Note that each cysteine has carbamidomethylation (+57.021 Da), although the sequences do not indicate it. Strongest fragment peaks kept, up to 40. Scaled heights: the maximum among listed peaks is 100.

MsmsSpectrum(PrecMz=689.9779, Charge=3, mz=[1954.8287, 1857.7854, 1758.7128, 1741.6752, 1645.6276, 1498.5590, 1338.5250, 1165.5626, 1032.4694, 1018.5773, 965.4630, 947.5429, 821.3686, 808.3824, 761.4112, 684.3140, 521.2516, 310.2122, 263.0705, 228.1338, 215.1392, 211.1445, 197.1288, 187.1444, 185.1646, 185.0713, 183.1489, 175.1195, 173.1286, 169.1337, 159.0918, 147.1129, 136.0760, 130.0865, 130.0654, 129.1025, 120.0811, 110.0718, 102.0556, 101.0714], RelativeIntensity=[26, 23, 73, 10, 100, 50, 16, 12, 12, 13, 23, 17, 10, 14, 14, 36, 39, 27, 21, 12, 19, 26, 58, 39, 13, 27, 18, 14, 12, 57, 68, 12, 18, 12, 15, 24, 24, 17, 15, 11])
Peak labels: [(175.1195, "y1"), (521.2516, "y5"), (684.3140, "y6"), (821.3686, "y7"), (1338.5250, "y11"), (1498.5590, "y12"), (1645.6276, "y13"), (1758.7128, "y14"), (1857.7854, "y15"), (1954.8287, "y16"), (211.1445, "b2"), (310.2122, "b3"), (1741.6752, "y14-NH3"), (183.1489, "a2"), (169.1337, "int. PV-CO"), (197.1288, "int. PV"), (102.0556, "E immonium"), (110.0718, "H immonium"), (120.0811, "F immonium"), (136.0760, "Y immonium")]
Candidate peptides:
- IPVIFCCENNHYGMGTR (0.99)
Mods: only the fixed ones; Error: -0.3 ppm; Cleavages seen: 10 of 16; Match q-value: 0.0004; From protein: pyruvate dehydrogenase (acetyl-transferring) (Tb10.389.0890, Q388X3); Order not fixed by the main ion series: C7-N10, G13-T16

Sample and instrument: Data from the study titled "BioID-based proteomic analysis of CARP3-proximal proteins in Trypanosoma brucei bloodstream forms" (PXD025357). Species sampled: Trypanosoma brucei. Sample conditions: material: cells; time: bloodstream form. Proteolysis was carried out with trypsin. What were the spectra measured on? Q Exactive. Processing: isotope clusters collapsed and converted to charge 1; other peaks left as measured.